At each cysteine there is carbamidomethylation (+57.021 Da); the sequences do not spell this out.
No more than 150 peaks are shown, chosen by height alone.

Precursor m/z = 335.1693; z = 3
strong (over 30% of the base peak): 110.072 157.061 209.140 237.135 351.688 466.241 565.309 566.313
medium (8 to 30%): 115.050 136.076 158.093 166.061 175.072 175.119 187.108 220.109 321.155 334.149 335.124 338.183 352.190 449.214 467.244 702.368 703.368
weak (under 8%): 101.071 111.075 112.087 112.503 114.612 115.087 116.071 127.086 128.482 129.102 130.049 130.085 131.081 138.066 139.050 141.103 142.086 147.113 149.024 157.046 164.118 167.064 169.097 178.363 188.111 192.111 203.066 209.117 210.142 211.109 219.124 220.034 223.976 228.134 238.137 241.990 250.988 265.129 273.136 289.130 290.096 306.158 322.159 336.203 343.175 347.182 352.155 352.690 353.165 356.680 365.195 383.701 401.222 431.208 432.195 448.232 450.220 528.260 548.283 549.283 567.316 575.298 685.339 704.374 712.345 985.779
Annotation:
175.119: y1+
338.183: y2+
466.241: y3+
565.309: y4+
702.368: y5+
351.688: y5++
401.222: y6++
306.158: y7+++
203.066: b2+
158.093: y1-NH3+
321.155: y2-NH3+
448.232: y3-H2O+
449.214: y3-NH3+
548.283: y4-NH3+
685.339: y5-NH3+
343.175: y5-NH3++
175.072: a2+
209.140: internal-VH-CO
228.134: internal-VQ
237.135: internal-VH
336.203: internal-VHV
365.195: internal-HVQ
528.260: internal-HVQY
101.071: Imm-Q
110.072: Imm-H
112.087: Imm-R-NH3
136.076: Imm-Y
111.075: Imm-H iso1
210.142: internal-VH-CO iso1
238.137: internal-VH iso1
322.159: y2-NH3+ iso1
352.190: y5++ iso1
352.690: y5++ iso2
450.220: y3-NH3+ iso1
467.244: y3+ iso1
549.283: y4-NH3+ iso1
566.313: y4+ iso1
567.316: y4+ iso2
703.368: y5+ iso1
704.374: y5+ iso2
Leading candidate: SDVHVQYR
Probability: 99%
Other candidates: none in contention
Intensity explained: 74% | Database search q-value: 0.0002 | From protein: Lipoprotein (VC_1895, Q9KQV3)

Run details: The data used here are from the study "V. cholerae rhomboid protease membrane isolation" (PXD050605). Organism(s): Vibrio cholerae O1 biovar El Tor str. N16961. Membrane fractions of Vibrio cholerae wild type, a glpG deletion mutant and an rssP insertion mutant were compared by label-free proteomics. The aim was to find proteins that need the rhomboid proteases GlpG or RssP for membrane localization. Sample conditions: strain: N16961; material: membrane fraction; fraction: gel band 10. Enzymatic digestion was performed using trypsin. Instrument for these spectra: Orbitrap Fusion Lumos.